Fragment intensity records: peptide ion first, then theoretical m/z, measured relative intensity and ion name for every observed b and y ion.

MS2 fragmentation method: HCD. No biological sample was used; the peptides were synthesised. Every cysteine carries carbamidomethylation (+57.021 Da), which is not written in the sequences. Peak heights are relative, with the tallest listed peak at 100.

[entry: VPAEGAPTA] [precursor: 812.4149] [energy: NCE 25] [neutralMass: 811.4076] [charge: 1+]
m/z 197.128 (I 2) b2 / m/z 268.166 (I 1) b3 / m/z 288.155 (I 28) y3 / m/z 359.193 (I 4) y4 / m/z 397.208 (I 10) b4 / m/z 416.214 (I 2) y5
m/z 454.230 (I 6) b5 / m/z 525.267 (I 100) b6 / m/z 545.257 (I 5) y6 / m/z 616.294 (I 2) y7 / m/z 622.320 (I 3) b7 / m/z 713.346 (I 11) y8
m/z 723.367 (I 7) b8
END

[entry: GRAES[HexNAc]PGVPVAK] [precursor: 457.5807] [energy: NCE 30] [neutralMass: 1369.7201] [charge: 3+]
m/z 147.113 (I 33) y1 / m/z 214.130 (I 2) b2 / m/z 218.150 (I 70) y2 / m/z 317.218 (I 3) y3 / m/z 334.211 (I 4) y7(2+) / m/z 414.210 (I 7) b4
m/z 414.271 (I 100) y4 / m/z 570.361 (I 4) y6 / m/z 667.414 (I 9) y7
END

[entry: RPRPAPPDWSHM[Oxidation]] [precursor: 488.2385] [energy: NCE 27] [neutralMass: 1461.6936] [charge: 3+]
m/z 166.053 (I 48) y1 / m/z 205.635 (I 4) b3(2+) / m/z 254.161 (I 2) b2 / m/z 289.680 (I 7) b5(2+) / m/z 303.112 (I 18) y2 / m/z 338.206 (I 2) b6(2+)
m/z 390.144 (I 3) y3 / m/z 410.262 (I 3) b3 / m/z 443.182 (I 8) y7(2+) / m/z 444.246 (I 80) b8(2+) / m/z 537.286 (I 17) b9(2+) / m/z 576.224 (I 13) y4
m/z 580.802 (I 100) b10(2+) / m/z 649.331 (I 76) b11(2+) / m/z 653.803 (I 7) y11(2+) / m/z 691.250 (I 1) y5 / m/z 788.303 (I 6) y6 / m/z 885.356 (I 3) y7
END

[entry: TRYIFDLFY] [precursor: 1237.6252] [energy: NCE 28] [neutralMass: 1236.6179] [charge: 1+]
m/z 258.156 (I 3) b2 / m/z 421.219 (I 2) b3 / m/z 534.303 (I 2) b4 / m/z 681.372 (I 4) b5 / m/z 704.329 (I 1) y5 / m/z 796.399 (I 100) b6
m/z 909.483 (I 6) b7 / m/z 1056.551 (I 12) b8 / m/z 1136.578 (I 2) y8
END

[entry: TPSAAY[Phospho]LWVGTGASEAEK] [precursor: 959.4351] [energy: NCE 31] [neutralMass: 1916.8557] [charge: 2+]
m/z 147.113 (I 15) y1 / m/z 199.108 (I 22) b2 / m/z 286.140 (I 7) b3 / m/z 347.193 (I 13) y3 / m/z 357.177 (I 5) b4 / m/z 428.214 (I 16) b5
m/z 563.267 (I 19) y5 / m/z 671.244 (I 24) b6 / m/z 691.326 (I 17) y7 / m/z 784.328 (I 25) b7 / m/z 792.373 (I 16) y8 / m/z 849.395 (I 100) y9
m/z 948.463 (I 45) y10 / m/z 1134.543 (I 49) y11 / m/z 1247.627 (I 30) y12 / m/z 1490.656 (I 9) y13 / m/z 1561.693 (I 6) y14
END

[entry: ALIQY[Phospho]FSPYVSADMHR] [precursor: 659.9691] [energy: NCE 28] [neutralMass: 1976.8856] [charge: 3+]
m/z 175.119 (I 15) y1 / m/z 185.128 (I 34) b2 / m/z 298.213 (I 6) b3 / m/z 358.661 (I 7) y6(2+) / m/z 443.218 (I 14) y3 / m/z 538.253 (I 27) y9(2+)
m/z 558.245 (I 14) y4 / m/z 581.769 (I 13) y10(2+) / m/z 629.282 (I 28) y5 / m/z 716.314 (I 100) y6 / m/z 776.818 (I 17) y12(2+) / m/z 815.383 (I 39) y7
m/z 816.369 (I 6) b6 / m/z 840.847 (I 5) y13(2+) / m/z 897.389 (I 15) y14(2+) / m/z 903.401 (I 13) b7 / m/z 978.446 (I 7) y8 / m/z 1075.499 (I 28) y9
m/z 1162.531 (I 6) y10 / m/z 1163.517 (I 13) b9
END